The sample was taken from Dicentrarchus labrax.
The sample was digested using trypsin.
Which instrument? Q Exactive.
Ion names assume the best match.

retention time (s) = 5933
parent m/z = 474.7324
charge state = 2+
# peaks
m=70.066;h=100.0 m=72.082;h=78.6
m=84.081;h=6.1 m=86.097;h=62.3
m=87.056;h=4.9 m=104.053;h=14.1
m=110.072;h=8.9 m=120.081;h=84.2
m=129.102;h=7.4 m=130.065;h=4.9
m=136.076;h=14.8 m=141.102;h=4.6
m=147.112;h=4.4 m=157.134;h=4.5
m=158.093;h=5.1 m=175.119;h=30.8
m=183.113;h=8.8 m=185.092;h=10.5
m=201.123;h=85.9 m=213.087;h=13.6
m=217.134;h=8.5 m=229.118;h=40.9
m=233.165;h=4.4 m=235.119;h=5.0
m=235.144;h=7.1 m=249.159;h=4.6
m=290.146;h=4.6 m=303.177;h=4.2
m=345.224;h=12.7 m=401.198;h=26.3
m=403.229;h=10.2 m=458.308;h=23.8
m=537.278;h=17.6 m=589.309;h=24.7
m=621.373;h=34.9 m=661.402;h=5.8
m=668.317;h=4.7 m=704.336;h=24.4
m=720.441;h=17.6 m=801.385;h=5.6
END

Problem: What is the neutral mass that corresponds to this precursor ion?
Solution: By the relation M = (m/z − 1.00728) × 2, M is 947.450 Da.

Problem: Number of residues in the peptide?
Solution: The peptide is 7 residues long.

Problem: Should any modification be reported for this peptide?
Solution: None to report.

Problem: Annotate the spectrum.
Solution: 175.119 (y1), 290.146 (y2), 403.229 (y3), 589.309 (y4), 704.336 (y5), 801.385 (y6), 401.198 (y6^2), 158.093 (y1-17), 217.134 (a2), 185.092 (int. PD-28), 201.123 (int. LD-28), 213.087 (int. PD), 229.118 (int. LD), 70.066 (immonium P), 86.097 (immonium L/I), 120.081 (immonium F)

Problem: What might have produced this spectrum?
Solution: FPDWLDR
Certainty: 0.99

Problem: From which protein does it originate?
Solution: STEAP family member 4 (LOC127366687, A0A8C4EMN5), residues 283 to 289; the same sequence is also encoded elsewhere (other genes: 4).

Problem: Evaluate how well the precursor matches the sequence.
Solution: With a calculated m/z of 474.7323, the error comes to +0.1 ppm.

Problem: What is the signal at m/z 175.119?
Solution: m/z: 175.119 | Ion: y1 | Description: the last residue (R), charge 1+